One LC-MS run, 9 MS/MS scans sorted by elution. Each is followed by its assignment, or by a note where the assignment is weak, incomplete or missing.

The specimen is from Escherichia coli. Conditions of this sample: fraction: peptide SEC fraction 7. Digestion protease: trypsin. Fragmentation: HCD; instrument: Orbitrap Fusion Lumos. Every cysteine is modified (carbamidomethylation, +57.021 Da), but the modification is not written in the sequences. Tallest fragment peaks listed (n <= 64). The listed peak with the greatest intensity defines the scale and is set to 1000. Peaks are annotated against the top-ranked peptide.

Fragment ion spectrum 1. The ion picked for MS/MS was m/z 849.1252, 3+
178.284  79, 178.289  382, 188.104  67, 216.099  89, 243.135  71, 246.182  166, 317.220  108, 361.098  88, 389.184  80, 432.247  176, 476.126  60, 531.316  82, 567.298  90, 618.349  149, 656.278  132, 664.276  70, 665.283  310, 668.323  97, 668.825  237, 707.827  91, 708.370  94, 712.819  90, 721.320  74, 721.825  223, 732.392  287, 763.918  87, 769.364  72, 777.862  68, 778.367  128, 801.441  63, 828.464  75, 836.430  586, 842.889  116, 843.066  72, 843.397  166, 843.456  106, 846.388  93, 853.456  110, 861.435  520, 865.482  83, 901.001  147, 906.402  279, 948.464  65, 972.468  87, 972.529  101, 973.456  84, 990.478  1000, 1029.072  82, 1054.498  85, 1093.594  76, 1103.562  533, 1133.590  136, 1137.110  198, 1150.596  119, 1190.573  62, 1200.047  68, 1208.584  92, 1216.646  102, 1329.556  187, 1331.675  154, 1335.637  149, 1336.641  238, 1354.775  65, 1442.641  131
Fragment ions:
  246.182 y2
  1354.775 y12
  865.482 y15^2
  901.001 y16^2
  972.529 y17^2
  1029.072 y18^2
  1093.594 y19^2
  1137.110 y20^2
  1150.596 b21^2
  843.456 parent-NH3^3
Interpretation: SGKSELE[Methyl]AFEVALENVRPTVEVK
Estimated probability: 40%

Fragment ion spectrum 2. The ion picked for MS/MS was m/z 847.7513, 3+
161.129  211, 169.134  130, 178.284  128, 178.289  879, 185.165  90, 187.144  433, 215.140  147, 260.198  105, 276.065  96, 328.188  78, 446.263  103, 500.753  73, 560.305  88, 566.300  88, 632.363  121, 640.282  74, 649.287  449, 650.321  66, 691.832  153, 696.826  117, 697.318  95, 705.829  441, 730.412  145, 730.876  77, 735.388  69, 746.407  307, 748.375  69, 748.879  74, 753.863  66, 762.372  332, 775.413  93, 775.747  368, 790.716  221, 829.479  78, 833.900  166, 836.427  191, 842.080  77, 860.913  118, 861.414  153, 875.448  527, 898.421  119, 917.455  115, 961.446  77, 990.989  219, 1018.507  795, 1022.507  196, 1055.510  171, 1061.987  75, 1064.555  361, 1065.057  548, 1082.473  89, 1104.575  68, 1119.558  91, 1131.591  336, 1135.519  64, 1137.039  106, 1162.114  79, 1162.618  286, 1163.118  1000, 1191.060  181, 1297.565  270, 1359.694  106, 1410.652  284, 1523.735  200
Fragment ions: none made
Interpretation: no confident match

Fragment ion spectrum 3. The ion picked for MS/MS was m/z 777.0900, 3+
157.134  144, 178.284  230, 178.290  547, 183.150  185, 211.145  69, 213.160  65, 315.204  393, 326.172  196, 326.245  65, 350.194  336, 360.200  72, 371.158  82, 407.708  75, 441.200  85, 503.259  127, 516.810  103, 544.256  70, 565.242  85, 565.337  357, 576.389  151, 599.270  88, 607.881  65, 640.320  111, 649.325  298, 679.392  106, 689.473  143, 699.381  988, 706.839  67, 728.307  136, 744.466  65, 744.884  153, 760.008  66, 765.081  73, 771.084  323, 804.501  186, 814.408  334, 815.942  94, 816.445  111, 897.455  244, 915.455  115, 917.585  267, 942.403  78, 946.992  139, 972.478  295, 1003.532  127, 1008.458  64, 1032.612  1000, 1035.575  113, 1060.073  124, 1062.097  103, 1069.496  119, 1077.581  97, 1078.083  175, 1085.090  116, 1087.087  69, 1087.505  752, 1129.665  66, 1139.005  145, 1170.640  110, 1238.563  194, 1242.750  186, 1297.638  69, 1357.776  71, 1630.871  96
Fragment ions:
  360.200 y3
  503.259 y4
  699.381 y6
  350.194 y6^2
  814.408 y7
  407.708 y7^2
  915.455 y8
  972.478 y9
  1087.505 y10
  544.256 y10^2
  1297.638 y12
  649.325 y12^2
  706.839 y13^2
  213.160 b2
  326.245 b3
  576.389 b5
  689.473 b6
  804.501 b7
  917.585 b8
  1032.612 b9
  516.810 b9^2
  1129.665 b10
  565.337 b10^2
  1242.750 b11
  1357.776 b12
  679.392 b12^2
  1630.871 b15
  815.942 b15^2
  1069.496 y10-H2O
  640.320 y12-H2O^2
  771.084 parent-H2O^3
  183.150 internal PI-CO
  211.145 internal PI
  326.172 internal IDP
  371.158 internal GTDP
  441.200 internal DIDP
  599.270 internal PIDGTD
  816.445 b15^2+i
Interpretation: VLLHLIDIDPIDGTDPVE[Methyl]NAR
Estimated probability: 90%
Mods: methylation on E18
Chemical formula: C103H169N27O34
Matched intensity: 67%

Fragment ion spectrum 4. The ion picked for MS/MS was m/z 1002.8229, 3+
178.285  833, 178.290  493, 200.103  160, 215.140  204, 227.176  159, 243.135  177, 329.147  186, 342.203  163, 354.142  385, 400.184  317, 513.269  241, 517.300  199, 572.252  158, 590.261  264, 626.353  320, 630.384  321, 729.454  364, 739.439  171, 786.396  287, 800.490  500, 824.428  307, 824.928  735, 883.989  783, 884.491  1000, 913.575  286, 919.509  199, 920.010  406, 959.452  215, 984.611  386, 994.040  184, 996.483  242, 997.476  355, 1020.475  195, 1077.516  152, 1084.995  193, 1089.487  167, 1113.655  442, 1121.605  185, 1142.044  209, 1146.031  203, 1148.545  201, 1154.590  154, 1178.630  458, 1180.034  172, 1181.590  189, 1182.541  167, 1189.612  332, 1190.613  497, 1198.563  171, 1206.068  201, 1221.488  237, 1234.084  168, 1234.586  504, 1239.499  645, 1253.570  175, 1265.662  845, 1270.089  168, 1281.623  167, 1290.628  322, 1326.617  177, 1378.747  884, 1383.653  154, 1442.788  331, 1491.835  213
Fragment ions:
  517.300 y5
  630.384 y6
  729.454 y7
  800.490 y8
  913.575 y9
  984.611 y10
  1113.655 y11
  1442.788 y15
  883.989 y18^2
  919.509 y19^2
  590.261 b6
  1239.499 b13
  572.252 b6-H2O
  1221.488 b13-H2O
  996.483 parent-H2O^3
  884.491 y18^2+i
  920.010 y19^2+i
Interpretation: GM[Oxidation]NTAVGDEGGYAPNLGSNAEALAVIAEAVK at M+1
Estimated probability: 75%
Other candidates: GM[Oxidation]NTAVGDEGGYAPN[Deamidated]LGSNAEALAVIAEAVK, 15%
A deamidated peptide is hard to tell from a heavier isotope of the unmodified one.

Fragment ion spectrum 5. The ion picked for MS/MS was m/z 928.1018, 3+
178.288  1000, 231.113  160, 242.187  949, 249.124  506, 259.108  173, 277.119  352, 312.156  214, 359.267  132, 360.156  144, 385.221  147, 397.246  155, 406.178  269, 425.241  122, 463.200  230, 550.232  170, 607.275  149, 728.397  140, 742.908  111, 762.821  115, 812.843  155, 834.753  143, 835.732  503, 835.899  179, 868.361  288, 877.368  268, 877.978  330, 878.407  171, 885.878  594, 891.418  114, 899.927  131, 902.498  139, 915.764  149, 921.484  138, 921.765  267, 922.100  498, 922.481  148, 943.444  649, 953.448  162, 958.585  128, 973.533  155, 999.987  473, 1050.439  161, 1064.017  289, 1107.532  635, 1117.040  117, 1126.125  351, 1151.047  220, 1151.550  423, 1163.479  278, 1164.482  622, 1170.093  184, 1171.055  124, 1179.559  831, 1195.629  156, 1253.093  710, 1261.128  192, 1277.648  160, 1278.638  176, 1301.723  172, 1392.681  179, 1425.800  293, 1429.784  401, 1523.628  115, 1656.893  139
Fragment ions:
  385.221 y3
  1117.040 y19^2
  1151.550 y20^2
  277.119 b2
  550.232 b5
  878.407 b8
  1171.055 y21-H2O^2
  259.108 b2-H2O
  406.178 b3-H2O
  463.200 b4-H2O
  249.124 a2
  922.100 parent-H2O^3
Interpretation: EFFGS[Dehydrated]SQLSQFM[Oxidation]DQNNPLSEITHK
Estimated probability: 10%
Other candidates: EFFGSSQLSQFM[Oxidation]D[Dehydrated]QNNPLSEITHK, 5%; EFFGSSQLS[Dehydrated]QFM[Oxidation]DQNNPLSEITHK, 5%; EFFGSSQLSQFM[Oxidation]DQNNPLS[Dehydrated]EITHK, 5%
The site of the modification is ambiguous.

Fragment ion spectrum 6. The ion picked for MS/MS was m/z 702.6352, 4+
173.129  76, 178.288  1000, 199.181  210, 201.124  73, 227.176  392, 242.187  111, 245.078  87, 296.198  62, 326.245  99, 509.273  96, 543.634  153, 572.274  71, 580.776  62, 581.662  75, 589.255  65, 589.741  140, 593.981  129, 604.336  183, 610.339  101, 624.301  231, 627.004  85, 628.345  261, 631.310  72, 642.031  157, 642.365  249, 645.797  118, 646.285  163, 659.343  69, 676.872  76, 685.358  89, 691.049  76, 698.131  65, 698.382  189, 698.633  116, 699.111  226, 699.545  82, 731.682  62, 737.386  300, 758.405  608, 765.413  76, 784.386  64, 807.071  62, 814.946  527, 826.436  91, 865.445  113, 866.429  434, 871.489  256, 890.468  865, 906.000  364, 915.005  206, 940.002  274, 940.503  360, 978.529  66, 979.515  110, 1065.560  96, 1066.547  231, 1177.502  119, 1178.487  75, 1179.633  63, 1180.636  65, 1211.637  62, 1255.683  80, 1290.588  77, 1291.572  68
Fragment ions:
  509.273 y4
  624.301 y5
  737.386 y6
  866.429 y7
  979.515 y8
  1066.547 y9
  1179.633 y10
  940.503 y16^2
  1255.683 b11
  628.345 b11^2
  676.872 b12^2
  758.405 b13^2
  814.946 b14^2
  543.634 b14^3
  871.489 b15^2
  915.005 b16^2
  610.339 b16^3
  691.049 b18^3
  906.000 b16-H2O^2
  698.131 parent-H2O^4
  698.382 parent-NH3^4
  173.129 internal LS-CO
  199.181 internal LL-CO
  201.124 internal LS
  227.176 internal LL
  698.633 parent-NH3^4+i
  1180.636 y10+i
Interpretation: DFGKRPQVLDVPYLLSIQ[Deamidated]LDSFQK
Estimated probability: 90%
Other candidates: DFGKRPQVLDVPYLLSIQLDSFQK at M+1, 5%
A deamidated peptide is hard to tell from a heavier isotope of the unmodified one.
Mods: deamidation on Q18
Chemical formula: C130H203N31O38
Matched intensity: 51%

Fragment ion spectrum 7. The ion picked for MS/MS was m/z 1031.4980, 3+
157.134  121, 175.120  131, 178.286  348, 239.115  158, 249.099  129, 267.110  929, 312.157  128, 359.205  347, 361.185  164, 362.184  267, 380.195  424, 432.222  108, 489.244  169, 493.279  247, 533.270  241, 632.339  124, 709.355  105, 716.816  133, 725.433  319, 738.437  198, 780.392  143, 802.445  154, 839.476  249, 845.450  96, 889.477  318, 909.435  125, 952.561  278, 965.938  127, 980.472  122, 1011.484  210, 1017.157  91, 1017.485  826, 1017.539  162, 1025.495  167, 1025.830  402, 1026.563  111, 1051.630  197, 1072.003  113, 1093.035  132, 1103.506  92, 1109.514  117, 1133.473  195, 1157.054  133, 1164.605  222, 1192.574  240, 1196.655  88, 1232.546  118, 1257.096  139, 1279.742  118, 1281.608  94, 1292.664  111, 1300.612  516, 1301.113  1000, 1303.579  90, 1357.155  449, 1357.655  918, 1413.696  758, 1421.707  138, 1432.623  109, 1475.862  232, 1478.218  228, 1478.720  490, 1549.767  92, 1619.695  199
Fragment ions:
  175.120 y1
  361.185 y3
  432.222 y4
  533.270 y5
  632.339 y6
  802.445 y8
  889.477 y9
  1017.539 y10
  1164.605 y11
  1292.664 y12
  1421.707 y13
  1549.767 y14
  1157.054 y21^2
  1192.574 y22^2
  1257.096 y23^2
  1300.612 y24^2
  1357.155 y25^2
  1413.696 y26^2
  1478.218 y27^2
  267.110 b2
  380.195 b3
  493.279 b4
  709.355 b6
  780.392 b7
  909.435 b8
  980.472 b9
  1109.514 b10
  249.099 b2-H2O
  362.184 b3-H2O
  1357.655 b25-H2O^2
  239.115 a2
  1025.495 parent-H2O^3
  1025.830 parent-NH3^3
  1301.113 y24^2+i
  1478.720 y27^2+i
Interpretation: HEIISEAEAEVAEIQEQFQSGLVTAGER + a sodium ion in place of a proton (+21.982 Da) (site open)
Estimated probability: 90%

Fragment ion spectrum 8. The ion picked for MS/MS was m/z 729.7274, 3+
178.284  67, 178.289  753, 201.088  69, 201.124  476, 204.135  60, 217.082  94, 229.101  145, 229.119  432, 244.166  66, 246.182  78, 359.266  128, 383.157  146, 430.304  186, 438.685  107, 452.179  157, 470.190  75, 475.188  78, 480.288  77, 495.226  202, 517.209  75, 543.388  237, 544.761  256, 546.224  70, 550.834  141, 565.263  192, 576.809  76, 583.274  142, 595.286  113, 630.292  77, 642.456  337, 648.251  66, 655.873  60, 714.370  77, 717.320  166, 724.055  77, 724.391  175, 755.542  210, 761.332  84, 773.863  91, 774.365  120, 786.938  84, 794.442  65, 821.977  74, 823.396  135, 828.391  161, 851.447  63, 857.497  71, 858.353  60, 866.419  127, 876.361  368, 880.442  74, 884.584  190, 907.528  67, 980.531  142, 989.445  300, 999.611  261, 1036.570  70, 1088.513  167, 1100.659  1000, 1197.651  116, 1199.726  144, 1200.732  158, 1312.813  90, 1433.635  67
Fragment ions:
  204.135 y2
  1197.651 y13
  655.873 y14^2
  786.938 y16^2
  229.119 b2
  714.370 b7
  201.124 a2
  724.055 parent-NH3^3
  724.391 parent-NH3^3+i
Interpretation: LDESGIVYIGAEVT[Dehydrated]GGDILVGK
Estimated probability: 10%
Other candidates: LDESGIVYIGAEVTGGD[Dehydrated]ILVGK, 10%; LDESGIVYIGAE[Dehydrated]VTGGDILVGK, 5%
The site of the modification is ambiguous.

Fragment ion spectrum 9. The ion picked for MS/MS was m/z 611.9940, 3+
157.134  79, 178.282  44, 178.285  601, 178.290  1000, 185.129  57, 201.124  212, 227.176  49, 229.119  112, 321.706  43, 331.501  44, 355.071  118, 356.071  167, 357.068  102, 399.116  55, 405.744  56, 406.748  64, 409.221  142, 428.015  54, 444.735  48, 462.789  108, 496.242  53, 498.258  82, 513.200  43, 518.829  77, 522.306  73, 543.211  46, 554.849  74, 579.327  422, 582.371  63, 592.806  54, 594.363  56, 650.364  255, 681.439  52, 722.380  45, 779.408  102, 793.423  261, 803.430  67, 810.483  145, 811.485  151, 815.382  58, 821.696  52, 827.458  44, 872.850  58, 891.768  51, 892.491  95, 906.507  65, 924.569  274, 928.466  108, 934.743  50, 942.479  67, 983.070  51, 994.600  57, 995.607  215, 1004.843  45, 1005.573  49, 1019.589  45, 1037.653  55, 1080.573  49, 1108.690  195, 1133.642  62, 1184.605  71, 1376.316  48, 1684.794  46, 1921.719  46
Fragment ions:
  409.221 y3
  522.306 y4
  579.327 y5
  650.364 y6
  793.423 y7
  906.507 y8
  1019.589 y9
  803.430 y14^2
  229.119 b2
  815.382 b7
  928.466 b8
  1184.605 b10
  201.124 a2
Interpretation: DLSEELQILE[Methyl]AGLFSR
Estimated probability: 85%
Mods: methylation on E10
Chemical formula: C81H132N20O28
Matched intensity: 26%